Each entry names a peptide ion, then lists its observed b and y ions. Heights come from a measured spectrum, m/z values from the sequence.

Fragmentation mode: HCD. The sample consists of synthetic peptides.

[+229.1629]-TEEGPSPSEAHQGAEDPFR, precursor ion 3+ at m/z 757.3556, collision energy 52
```text
peak 175.119 / 79 (y1)
peak 322.187 / 7 (y2)
peak 331.218 / 28 (b1)
peak 419.240 / 100 (y3)
peak 460.260 / 47 (b2)
peak 534.267 / 2 (y4)
peak 589.303 / 42 (b3)
peak 646.325 / 54 (b4)
peak 743.377 / 4 (b5)
peak 791.368 / 2 (y7)
peak 830.409 / 15 (b6)
peak 919.427 / 2 (y8)
peak 1014.494 / 3 (b8)
peak 1143.537 / 3 (b9)
```

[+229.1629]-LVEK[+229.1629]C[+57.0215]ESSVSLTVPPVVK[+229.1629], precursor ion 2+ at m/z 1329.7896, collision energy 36
```text
peak 343.254 / 3 (b1)
peak 376.276 / 17 (y1)
peak 442.323 / 4 (b2)
peak 475.344 / 10 (y2)
peak 571.365 / 4 (b3)
peak 671.465 / 9 (y4)
peak 768.518 / 100 (y5)
peak 789.434 / 7 (b10++)
peak 845.976 / 5 (b11++)
peak 867.586 / 4 (y6)
peak 896.500 / 16 (b12++)
peak 928.623 / 6 (b4)
peak 968.634 / 4 (y7)
peak 1217.696 / 5 (b6)
peak 1304.728 / 5 (b7)
peak 1391.760 / 4 (b8)
peak 1490.829 / 5 (b9)
peak 1577.861 / 7 (b10)
peak 1690.945 / 6 (b11)
peak 1791.993 / 9 (b12)
peak 1891.061 / 7 (b13)
```

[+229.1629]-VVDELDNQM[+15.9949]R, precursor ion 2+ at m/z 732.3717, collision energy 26
```text
peak 329.239 / 42 (b1)
peak 428.307 / 21 (b2)
peak 543.334 / 68 (b3)
peak 564.256 / 81 (y4)
peak 672.377 / 17 (b4)
peak 785.461 / 10 (b5)
peak 792.367 / 9 (y6)
peak 900.488 / 100 (b6)
peak 921.409 / 46 (y7)
peak 1014.531 / 8 (b7)
peak 1036.436 / 10 (y8)
peak 1135.505 / 26 (y9)
peak 1142.589 / 10 (b8)
peak 1289.625 / 9 (b9)
```

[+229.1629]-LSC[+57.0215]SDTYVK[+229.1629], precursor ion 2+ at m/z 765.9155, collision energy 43
```text
peak 343.254 / 70 (b1)
peak 376.276 / 100 (y1)
peak 430.286 / 35 (b2)
peak 475.344 / 39 (y2)
peak 590.317 / 16 (b3)
peak 638.407 / 25 (y3)
peak 677.349 / 11 (b4)
peak 739.455 / 36 (y4)
peak 792.376 / 88 (b5)
peak 854.482 / 6 (y5)
peak 893.424 / 36 (b6)
peak 941.514 / 7 (y6)
peak 1056.487 / 23 (b7)
peak 1101.545 / 5 (y7)
peak 1155.555 / 10 (b8)
peak 1188.577 / 10 (y8)
```

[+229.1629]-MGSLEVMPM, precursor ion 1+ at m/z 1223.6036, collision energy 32
```text
peak 247.111 / 4 (y2)
peak 361.211 / 6 (b1)
peak 378.152 / 1 (y3)
peak 418.232 / 4 (b2)
peak 505.264 / 14 (b3)
peak 618.348 / 15 (b4)
peak 747.391 / 100 (b5)
peak 846.459 / 82 (b6)
peak 977.500 / 50 (b7)
peak 1074.552 / 1 (b8)
```

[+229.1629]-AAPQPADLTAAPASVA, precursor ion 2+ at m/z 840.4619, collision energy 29
```text
peak 276.155 / 3 (y3)
peak 301.207 / 3 (b1)
peak 372.244 / 12 (b2)
peak 444.245 / 63 (y5)
peak 515.282 / 13 (y6)
peak 597.356 / 52 (b4)
peak 687.367 / 2 (y8)
peak 765.446 / 9 (b6)
peak 880.473 / 27 (b7)
peak 993.557 / 11 (b8)
peak 1094.604 / 12 (b9)
peak 1165.641 / 37 (b10)
peak 1236.679 / 100 (b11)
peak 1404.768 / 2 (b13)
```

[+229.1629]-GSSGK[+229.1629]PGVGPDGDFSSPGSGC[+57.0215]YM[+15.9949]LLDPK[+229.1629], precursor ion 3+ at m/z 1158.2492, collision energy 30
```text
peak 376.276 / 3 (y1)
peak 438.271 / 5 (b5++)
peak 473.328 / 100 (y2)
peak 515.308 / 1 (b7++)
peak 564.843 / 6 (b8++)
peak 588.355 / 7 (y3)
peak 593.353 / 3 (b9++)
peak 699.393 / 34 (b11++)
peak 701.440 / 4 (y4)
peak 743.368 / 1 (y11++)
peak 785.417 / 19 (b13++)
peak 791.894 / 12 (y12++)
peak 814.524 / 3 (y5)
peak 835.410 / 2 (y13++)
peak 858.951 / 4 (b14++)
peak 875.535 / 12 (b5)
peak 902.468 / 6 (b15++)
peak 945.984 / 13 (b16++)
peak 961.559 / 2 (y6)
peak 1023.021 / 3 (b18++)
peak 1029.609 / 1 (b7)
peak 1066.537 / 3 (b19++)
peak 1095.047 / 2 (b20++)
peak 1124.622 / 1 (y7)
peak 1128.678 / 6 (b8)
peak 1144.524 / 2 (y19++)
peak 1173.035 / 1 (y20++)
peak 1175.063 / 3 (b21++)
peak 1185.699 / 2 (b9)
peak 1256.594 / 3 (b22++)
peak 1299.606 / 2 (y23++)
peak 1330.112 / 3 (b23++)
peak 1341.674 / 2 (y9)
peak 1386.654 / 2 (b24++)
peak 1397.779 / 5 (b11)
peak 1443.196 / 2 (b25++)
peak 1485.728 / 2 (y11)
peak 1500.710 / 19 (b26++)
peak 1569.827 / 2 (b13)
peak 1582.781 / 3 (y12)
peak 1669.813 / 1 (y13)
peak 1716.896 / 1 (b14)
peak 1890.960 / 2 (b16)
```

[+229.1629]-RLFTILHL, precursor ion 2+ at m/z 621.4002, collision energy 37
```text
peak 132.102 / 3 (y1)
peak 269.161 / 100 (y2)
peak 374.239 / 14 (b4++)
peak 382.245 / 8 (y3)
peak 386.271 / 10 (b1)
peak 430.781 / 34 (b5++)
peak 487.323 / 49 (b6++)
peak 499.355 / 3 (b2)
peak 555.853 / 24 (b7++)
peak 646.424 / 2 (b3)
peak 747.471 / 17 (b4)
peak 860.556 / 46 (b5)
peak 973.640 / 67 (b6)
```

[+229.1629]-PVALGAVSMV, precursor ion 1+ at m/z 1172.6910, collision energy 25
```text
peak 426.291 / 21 (b2)
peak 497.328 / 19 (b3)
peak 610.413 / 50 (b4)
peak 667.434 / 19 (b5)
peak 738.471 / 43 (b6)
peak 837.540 / 100 (b7)
peak 924.572 / 35 (b8)
peak 1055.612 / 29 (b9)
```